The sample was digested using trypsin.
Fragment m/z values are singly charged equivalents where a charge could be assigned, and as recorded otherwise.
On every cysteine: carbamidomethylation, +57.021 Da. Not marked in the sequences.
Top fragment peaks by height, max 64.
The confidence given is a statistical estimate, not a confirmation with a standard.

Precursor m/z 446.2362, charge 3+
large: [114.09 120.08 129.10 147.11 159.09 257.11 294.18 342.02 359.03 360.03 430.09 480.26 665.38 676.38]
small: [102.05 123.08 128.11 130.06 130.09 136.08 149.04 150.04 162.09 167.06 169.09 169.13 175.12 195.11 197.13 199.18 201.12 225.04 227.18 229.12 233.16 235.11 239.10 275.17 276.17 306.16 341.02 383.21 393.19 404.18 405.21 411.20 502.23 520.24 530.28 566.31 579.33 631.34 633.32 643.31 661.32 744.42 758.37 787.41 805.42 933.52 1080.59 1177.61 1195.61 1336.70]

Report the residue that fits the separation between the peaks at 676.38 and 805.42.
The separation is 129.04, consistent with glutamate (E) at residue mass 129.04.

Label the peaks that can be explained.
{"147.11": "y1 +K", "294.18": "y2 +F", "480.26": "y3 +W", "579.33": "y4 +V", "676.38": "y5 +P", "805.42": "y6 +E", "933.52": "y7 +K", "1080.59": "y8 +F", "1195.61": "y9 +D", "257.11": "b2 +(ac)-VD", "404.18": "b3 +F", "661.32": "b5 +KE", "758.37": "b6 +P", "129.10": "y1-H2O", "130.09": "y1-NH3", "276.17": "y2-H2O", "787.41": "y6-H2O", "1177.61": "y9-H2O", "239.10": "b2-H2O", "643.31": "b5-H2O", "114.09": "a1", "229.12": "a2", "633.32": "a5", "1336.70": "precursor", "169.13": "internal PV-CO", "197.13": "internal PV", "383.21": "internal PVW", "405.21": "internal FKE", "520.24": "internal DFKE", "530.28": "internal PVWF", "102.05": "immonium E", "120.08": "immonium F", "159.09": "immonium W"}

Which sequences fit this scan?
1. (ac)-VDFKEPVWFK (prob. 85%)

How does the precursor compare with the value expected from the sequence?
That is an error of +0.3 ppm, since the calculated m/z is 446.2361.

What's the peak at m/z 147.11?
The signal at m/z 147.11 is annotated y1: the last residue (K), charge 1+.

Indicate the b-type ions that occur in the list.
b2, b3, b5 and b6.